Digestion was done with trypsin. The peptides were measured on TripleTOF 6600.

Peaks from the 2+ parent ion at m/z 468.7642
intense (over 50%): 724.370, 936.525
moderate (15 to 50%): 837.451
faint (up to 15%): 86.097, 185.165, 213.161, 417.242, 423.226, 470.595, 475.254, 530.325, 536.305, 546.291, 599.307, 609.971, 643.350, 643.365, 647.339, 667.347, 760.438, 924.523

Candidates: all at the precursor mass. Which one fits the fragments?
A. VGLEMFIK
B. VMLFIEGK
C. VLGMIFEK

C; VLGMIFEK.

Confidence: 0.99
Peaks accounted for:
- 86.097: immonium L/I
- 185.165: a2
- 213.161: b2
- 423.226: y3
- 536.305: y4
- 643.365: b6-H2O
- 667.347: y5
- 724.370: y6
- 837.451: y7
- 936.525: precursor